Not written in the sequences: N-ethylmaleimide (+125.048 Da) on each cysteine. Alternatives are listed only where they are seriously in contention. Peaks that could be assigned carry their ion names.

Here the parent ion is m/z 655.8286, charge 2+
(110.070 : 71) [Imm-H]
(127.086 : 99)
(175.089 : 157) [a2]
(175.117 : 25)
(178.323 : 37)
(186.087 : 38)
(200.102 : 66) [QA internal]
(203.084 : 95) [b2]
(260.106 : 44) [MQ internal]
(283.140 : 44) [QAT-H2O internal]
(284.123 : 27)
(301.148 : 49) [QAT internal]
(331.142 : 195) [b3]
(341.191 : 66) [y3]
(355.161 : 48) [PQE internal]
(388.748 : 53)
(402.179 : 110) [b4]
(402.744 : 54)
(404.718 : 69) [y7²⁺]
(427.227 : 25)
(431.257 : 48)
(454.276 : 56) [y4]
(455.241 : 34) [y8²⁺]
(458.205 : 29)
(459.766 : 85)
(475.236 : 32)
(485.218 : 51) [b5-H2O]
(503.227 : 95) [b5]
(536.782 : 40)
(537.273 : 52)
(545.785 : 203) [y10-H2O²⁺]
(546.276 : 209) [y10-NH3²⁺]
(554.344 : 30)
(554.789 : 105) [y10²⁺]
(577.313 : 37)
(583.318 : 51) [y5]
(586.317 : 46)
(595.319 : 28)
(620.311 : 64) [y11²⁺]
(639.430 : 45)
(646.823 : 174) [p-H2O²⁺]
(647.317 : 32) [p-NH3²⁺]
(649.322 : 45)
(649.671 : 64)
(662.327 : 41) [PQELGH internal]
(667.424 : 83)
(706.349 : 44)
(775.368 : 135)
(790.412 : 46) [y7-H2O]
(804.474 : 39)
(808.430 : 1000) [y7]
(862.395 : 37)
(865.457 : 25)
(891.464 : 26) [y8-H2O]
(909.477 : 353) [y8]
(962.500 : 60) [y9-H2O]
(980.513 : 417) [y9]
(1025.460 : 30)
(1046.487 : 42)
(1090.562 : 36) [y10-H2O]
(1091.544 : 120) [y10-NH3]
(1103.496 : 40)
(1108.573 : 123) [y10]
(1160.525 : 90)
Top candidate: AMQATPQELGHK (confident)
Error: -1.7 ppm | Neutral mass: 1309.643 Da | Peptide ends: one end was not made by the enzyme | Residues the ladder does not order: P6-Q7, G10-K12

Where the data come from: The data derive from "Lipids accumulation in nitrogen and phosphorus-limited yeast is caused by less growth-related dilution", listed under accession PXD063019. The study covers Yarrowia lipolytica and Rhodotorula toruloides. Recorded for this sample: strain: IFO0880; material: cells; method: label-free data-dependent acquisition, Orbitrap Fusion Lumos. Enzyme used for proteolysis: trypsin. These are HCD spectra.